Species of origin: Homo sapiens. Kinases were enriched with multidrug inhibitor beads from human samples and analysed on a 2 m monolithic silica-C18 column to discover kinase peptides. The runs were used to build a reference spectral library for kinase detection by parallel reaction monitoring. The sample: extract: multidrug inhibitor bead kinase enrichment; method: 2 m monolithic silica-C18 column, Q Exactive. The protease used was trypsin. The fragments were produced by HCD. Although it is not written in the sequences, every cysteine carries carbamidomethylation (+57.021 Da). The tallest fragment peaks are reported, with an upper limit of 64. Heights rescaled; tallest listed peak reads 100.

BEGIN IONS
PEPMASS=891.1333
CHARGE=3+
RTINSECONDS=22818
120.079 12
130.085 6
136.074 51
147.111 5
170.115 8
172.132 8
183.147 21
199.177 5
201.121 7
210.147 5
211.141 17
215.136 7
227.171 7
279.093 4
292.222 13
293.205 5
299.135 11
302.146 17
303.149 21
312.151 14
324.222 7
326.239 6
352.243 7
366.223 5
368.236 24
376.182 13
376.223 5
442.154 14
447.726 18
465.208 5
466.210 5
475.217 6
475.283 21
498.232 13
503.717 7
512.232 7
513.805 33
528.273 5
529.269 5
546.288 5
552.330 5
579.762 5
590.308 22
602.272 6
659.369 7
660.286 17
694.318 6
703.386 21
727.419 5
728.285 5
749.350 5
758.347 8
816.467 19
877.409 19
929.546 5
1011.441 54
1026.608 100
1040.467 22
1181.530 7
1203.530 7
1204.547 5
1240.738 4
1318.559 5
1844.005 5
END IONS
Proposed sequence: GAQLHQNQYYDITLPLLLDSLQK
Posterior probability: 90%
Close rivals: none close
Modified residues: none; Chemical formula: C121H191N31O37; Monoisotopic mass: 2670.4017 Da; Share of listed intensity explained: 48%; Cleavages seen: 13 of 22; Protein's organism: Homo sapiens; Precursor neutral mass: 2670.378 Da
Fragment annotation:
y9+	1026.608
imm(Y)	136.074
y9++	513.805
y5+	590.308
b9+	1040.467
y4+	475.283
y6+	703.386
y7+	816.467
b8+	877.409
int YYD	442.154
b13-NH3++	758.347
b9-NH3++	512.232
int LPL	324.222
b10+	1203.530
b10++	602.272
y1-NH3+	130.085
b7+	749.350
y1+	147.111
b11+	1318.559
y8+	929.546
int PLLLD	552.330
y11+	1240.738